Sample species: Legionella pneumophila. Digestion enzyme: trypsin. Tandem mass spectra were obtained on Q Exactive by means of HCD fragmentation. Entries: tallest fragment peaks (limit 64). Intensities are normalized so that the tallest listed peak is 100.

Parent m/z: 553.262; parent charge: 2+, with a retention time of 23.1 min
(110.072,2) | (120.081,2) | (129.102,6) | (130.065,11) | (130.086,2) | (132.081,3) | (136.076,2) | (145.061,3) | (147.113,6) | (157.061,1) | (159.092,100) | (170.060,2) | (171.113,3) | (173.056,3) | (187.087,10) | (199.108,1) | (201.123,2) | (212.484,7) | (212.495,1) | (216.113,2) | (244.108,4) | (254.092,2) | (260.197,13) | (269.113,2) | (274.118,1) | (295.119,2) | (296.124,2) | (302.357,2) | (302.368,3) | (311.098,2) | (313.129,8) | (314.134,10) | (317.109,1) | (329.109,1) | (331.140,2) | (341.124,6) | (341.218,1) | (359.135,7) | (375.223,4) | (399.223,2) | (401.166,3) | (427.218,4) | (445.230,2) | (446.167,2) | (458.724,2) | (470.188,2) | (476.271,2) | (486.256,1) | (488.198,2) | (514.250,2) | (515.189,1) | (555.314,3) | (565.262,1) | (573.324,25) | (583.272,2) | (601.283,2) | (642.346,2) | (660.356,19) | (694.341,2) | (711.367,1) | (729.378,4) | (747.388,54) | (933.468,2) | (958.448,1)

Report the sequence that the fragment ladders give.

Precursor m/z 553.262, charge 2+, neutral mass 1104.509 Da.

We read the y series from the C-terminus, starting from water plus a proton (19.018):
y1 147.113: +128.095 = K
y2 260.197: +113.084 = L/I
y3 375.223: +115.026 = D
y4 476.271: +101.048 = T
y5 573.324: +97.053 = P
y6 660.356: +87.032 = S
y7 747.388: +87.032 = S
y8 933.468: +186.080 = W
From the final y ion to the full peptide (MH+): 172.05 = a gap, perhaps D + G

The b series is read from the N-terminus and starts from a proton (1.007):
b2 173.056: +172.049 = a gap, perhaps D + G
b3 359.135: +186.079 = W
b4 446.167: +87.032 = S

So far the sequence reads [172.049 Da]WSSPTDLK, with masses in place of the unread parts. L = Leu or Ile.

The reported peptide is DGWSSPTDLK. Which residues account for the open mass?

Gap 172.049 -> DG (172.048)
Calculated mass 1104.509 Da; observed 1104.509 Da.

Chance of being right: 0.99
Peaks accounted for: y1-18 129.102, y1-17 130.086, a2 145.061, y1 147.113, W immonium 159.092, int. PT-28 171.113, b2 173.056, int. PT 199.108, int. GW-28 216.113, int. GW 244.108, y2 260.197, int. WS 274.118, int. PTD-18 296.124, int. PTD 314.134, a3 331.140, b3-18 341.124, b3 359.135, y3 375.223, int. SPTD 401.166, int. PTDL 427.218, b4 446.167, y8-17^2 458.724, y4 476.271, b5-18 515.189, y5-18 555.314, y5 573.324, y6-18 642.346, y6 660.356, y7-18 729.378, y7 747.388, y8 933.468